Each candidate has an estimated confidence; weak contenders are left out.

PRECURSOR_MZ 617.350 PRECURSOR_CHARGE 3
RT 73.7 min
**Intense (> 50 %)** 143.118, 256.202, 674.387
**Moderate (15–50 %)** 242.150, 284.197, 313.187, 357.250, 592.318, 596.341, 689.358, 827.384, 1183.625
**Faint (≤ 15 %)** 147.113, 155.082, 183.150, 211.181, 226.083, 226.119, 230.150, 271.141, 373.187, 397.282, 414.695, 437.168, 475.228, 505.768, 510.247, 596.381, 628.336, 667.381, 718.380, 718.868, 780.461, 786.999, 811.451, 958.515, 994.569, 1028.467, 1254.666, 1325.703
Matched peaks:
143.118,a1
147.113,y1
155.082,int. PG
226.119,int. PQ
242.150,int. LQ
256.202,a2
271.141,int. QAA
284.197,b2
313.187,int. LQA
357.250,y3
373.187,int. PQF
397.282,b3
510.247,int. PQFH
592.318,y10++
596.381,b5
674.387,y6
718.868,y13-NH3++
811.451,y7
958.515,y8
1183.625,y10
1254.666,y11
1325.703,y12
Interpretation: (+57.02)-LLLQAAPQFHPGYPLK
Match confidence: likely, 70%
Runners-up: none of these (long shot, 30%)
Observed mass: 1849.028 Da

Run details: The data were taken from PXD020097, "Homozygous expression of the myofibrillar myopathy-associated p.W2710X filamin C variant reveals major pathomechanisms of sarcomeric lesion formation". The sample comes from Mus musculus. Experimental condition: material: soleus muscle fiber sarcoplasm, laser-microdissected; extract: tryptic digest. The digesting enzyme was trypsin. Instrument of acquisition: Q Exactive.